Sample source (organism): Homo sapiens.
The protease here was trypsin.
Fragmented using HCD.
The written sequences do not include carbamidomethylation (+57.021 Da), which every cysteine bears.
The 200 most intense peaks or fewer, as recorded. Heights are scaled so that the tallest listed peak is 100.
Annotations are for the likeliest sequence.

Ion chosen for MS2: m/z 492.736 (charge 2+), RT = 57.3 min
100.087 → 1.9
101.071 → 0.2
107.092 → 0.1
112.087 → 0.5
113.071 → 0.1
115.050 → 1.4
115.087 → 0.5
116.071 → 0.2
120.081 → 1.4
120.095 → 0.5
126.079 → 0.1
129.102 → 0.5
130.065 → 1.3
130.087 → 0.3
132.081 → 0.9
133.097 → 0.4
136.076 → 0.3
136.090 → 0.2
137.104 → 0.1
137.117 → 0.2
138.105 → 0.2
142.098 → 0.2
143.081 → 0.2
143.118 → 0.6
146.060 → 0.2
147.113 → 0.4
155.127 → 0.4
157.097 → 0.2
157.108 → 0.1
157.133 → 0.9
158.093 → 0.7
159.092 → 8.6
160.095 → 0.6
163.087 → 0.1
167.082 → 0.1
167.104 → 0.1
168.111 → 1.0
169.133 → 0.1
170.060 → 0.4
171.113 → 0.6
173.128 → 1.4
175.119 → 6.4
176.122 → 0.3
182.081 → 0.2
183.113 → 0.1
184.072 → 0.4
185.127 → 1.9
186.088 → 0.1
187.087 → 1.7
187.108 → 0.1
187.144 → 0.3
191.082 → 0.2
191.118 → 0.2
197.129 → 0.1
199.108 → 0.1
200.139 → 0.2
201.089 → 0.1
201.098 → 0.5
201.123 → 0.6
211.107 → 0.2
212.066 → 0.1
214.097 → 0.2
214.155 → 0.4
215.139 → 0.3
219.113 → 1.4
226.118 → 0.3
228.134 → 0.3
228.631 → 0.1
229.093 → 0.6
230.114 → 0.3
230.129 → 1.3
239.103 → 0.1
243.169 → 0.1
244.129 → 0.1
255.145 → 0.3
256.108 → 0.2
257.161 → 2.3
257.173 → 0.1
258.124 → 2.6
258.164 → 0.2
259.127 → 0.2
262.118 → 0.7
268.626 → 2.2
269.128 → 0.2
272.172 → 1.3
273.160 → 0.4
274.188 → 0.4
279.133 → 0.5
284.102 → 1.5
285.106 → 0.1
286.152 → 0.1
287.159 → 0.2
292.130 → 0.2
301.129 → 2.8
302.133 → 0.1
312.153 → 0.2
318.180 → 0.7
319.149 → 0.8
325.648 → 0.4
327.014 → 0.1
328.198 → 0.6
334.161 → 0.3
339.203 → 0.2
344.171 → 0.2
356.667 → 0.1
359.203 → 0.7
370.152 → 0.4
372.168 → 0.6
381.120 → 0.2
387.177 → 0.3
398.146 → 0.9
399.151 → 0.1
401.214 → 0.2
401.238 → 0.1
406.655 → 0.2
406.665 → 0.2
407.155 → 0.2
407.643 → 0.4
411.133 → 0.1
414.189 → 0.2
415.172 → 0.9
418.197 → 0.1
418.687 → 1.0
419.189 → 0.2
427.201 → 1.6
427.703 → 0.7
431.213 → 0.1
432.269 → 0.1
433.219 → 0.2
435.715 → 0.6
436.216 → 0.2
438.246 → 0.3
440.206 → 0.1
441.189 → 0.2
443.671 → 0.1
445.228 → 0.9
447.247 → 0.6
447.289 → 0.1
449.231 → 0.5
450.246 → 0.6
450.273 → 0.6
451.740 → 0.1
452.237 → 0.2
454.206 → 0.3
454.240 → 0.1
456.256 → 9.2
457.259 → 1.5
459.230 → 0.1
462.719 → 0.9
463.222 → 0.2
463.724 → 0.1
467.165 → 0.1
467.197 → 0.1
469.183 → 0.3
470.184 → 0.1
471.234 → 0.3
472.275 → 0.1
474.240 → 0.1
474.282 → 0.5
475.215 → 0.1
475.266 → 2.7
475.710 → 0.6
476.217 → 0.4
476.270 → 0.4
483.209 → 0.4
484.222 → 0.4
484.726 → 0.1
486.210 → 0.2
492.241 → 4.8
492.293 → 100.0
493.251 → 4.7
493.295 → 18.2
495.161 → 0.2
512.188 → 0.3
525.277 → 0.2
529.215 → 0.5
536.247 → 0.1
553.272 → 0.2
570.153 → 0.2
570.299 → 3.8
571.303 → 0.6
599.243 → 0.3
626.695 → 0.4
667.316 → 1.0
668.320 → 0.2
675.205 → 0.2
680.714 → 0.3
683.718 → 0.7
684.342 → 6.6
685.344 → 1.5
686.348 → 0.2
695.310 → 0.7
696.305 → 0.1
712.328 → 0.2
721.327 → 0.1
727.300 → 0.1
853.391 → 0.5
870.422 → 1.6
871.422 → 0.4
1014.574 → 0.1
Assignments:
175.119	y1
272.172	y2
359.203	y3
456.256	y4
228.631	y4(2+)
570.299	y5
684.342	y6
870.422	y7
435.715	y7(2+)
115.050	b1
301.129	b2
415.172	b3
529.215	b4
157.108	y1-H2O
158.093	y1-NH3
255.145	y2-NH3
438.246	y4-H2O
553.272	y5-NH3
667.316	y6-NH3
334.161	y6-NH3(2+)
853.391	y7-NH3
427.201	y7-NH3(2+)
398.146	b3-NH3
512.188	b4-NH3
387.177	a3
484.222	parent-NH3(2+)
201.098	int(NN-CO)
229.093	int(NN)
112.087	Imm-R-NH3
159.092	Imm-W
160.095	Imm-W isotope
176.122	y1 isotope
302.133	b2 isotope
399.151	b3-NH3 isotope
427.703	y7-NH3(2+) isotope
436.216	y7(2+) isotope
457.259	y4 isotope
484.726	parent-NH3(2+) isotope
571.303	y5 isotope
668.320	y6-NH3 isotope
685.344	y6 isotope
686.348	y6 2nd isotope
871.422	y7 isotope
Best hit: (+43.01)-AWNNPSPR (confidence 0.99)
Mods: carbamylation on the N-terminus | Molecular formula: C42H61N15O13 | Calculated monoisotopic mass: 983.4573 Da | Matched intensity: 24% | Cleavages seen: 7 of 7 | From protein: Ribosomal biogenesis protein LAS1L (LAS1L, Q9Y4W2) | Location: 296-303 | Organism: Homo sapiens | Measured neutral mass: 983.457 Da | Order taken from the database: none